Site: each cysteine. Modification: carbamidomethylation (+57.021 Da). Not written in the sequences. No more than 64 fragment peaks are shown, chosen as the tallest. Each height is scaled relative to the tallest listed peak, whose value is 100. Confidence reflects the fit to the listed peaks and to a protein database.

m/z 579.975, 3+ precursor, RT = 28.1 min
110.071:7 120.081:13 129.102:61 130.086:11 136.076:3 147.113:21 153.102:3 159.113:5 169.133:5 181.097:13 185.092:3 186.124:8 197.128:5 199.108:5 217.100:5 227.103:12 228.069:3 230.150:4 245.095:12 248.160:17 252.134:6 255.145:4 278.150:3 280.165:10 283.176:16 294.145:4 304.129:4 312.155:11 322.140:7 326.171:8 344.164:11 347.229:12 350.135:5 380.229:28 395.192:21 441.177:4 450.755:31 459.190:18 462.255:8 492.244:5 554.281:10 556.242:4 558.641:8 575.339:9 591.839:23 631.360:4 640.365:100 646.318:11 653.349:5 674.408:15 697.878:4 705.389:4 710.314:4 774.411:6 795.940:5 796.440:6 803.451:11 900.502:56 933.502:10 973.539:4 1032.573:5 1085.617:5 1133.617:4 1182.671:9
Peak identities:
147.11 → y1 +K
248.16 → y2 +T
347.23 → y3 +V
462.26 → y4 +D
575.34 → y5 +I
674.41 → y6 +V
803.45 → y7 +E
900.50 → y8 +P
450.76 → y8++
1085.62 → y10 +GK
1182.67 → y11 +P
591.84 → y11++
640.37 → y12++ +P
697.88 → y13++ +D
795.94 → y15++ +PV
245.10 → b2 +M(ox)P
344.16 → b3 +V
459.19 → b4 +D
556.24 → b5 +P
710.31 → b7 +PG
129.10 → y1-H2O
130.09 → y1-NH3
230.15 → y2-H2O
631.36 → y12-H2O++
181.10 → b2-CH4SO
280.17 → b3-CH4SO
395.19 → b4-CH4SO
441.18 → b4-H2O
492.24 → b5-CH4SO
646.32 → b7-CH4SO
774.41 → b8-CH4SO
217.10 → a2
558.64 → parent-CH4SO+++
169.13 → int PV-CO
186.12 → int GK
197.13 → int PV
199.11 → int PE-CO
227.10 → int PE
252.13 → int PPG
283.18 → int PGK
312.16 → int PVD
326.17 → int PEV
380.23 → int PPGK
554.28 → int PEVID
653.35 → int PEVIDV
796.44 → y15++ isotope
Putative peptide: M(ox)PVDPPGKPEVIDVTK
ID confidence: near certain, 99%
Close rivals: nothing close
Molecular formula: C77H128N18O25S
Matched intensity: 88%
Backbone bonds with an ion: 15 of 15
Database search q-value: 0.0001
Organism: Homo sapiens

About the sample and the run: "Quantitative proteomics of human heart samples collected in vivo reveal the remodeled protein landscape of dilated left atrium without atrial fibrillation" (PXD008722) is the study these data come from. Sample species: Homo sapiens. Sample details: material: right atrium biopsy; clinical group: mitral valve regurgitation; fraction: 8. Enzyme used for proteolysis: trypsin. The instrument was Q Exactive, and the fragmentation method was HCD.